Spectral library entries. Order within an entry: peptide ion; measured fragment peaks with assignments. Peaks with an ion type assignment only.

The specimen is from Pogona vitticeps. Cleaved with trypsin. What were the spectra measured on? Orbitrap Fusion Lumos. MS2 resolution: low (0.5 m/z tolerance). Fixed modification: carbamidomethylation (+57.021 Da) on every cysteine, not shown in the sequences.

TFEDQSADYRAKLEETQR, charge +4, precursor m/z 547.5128
523.23 12 y13^3
604.22 12 b5-NH3 or y15^3
647.72 100 y10^2
662.52 11 y5
704.90 11 y11^2
740.52 14 y12^2
775.53 17 y6
784.02 35 y13^2
839.42 12 y14-NH3^2 or y14-H2O^2
848.00 11 y14^2
905.73 26 y15^2
970.23 5 y16^2
974.65 2 y8
Estimated probability: 99%

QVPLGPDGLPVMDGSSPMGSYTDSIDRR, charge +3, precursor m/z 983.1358
200.24 12 a2
210.14 3 b2-H2O
228.26 5 b2
323.81 4 y5^2
331.18 7 y2
646.47 5 y5
699.50 3 y12^2
815.04 24 y15^2
837.73 8 y24^3
907.80 52 y26^3
938.00 7 y17^2
977.44 13 p-H2O^3
987.52 5 y18^2
1036.22 100 y19^2
1092.67 10 y20^2
1121.26 51 y21^2
1178.65 8 y22^2
1227.29 36 y23^2
1255.81 58 y24^2
1312.29 16 y25^2
1360.60 91 y26^2
1397.64 3 y12
1610.72 5 y15-H2O
1628.69 12 y15
Estimated probability: 99%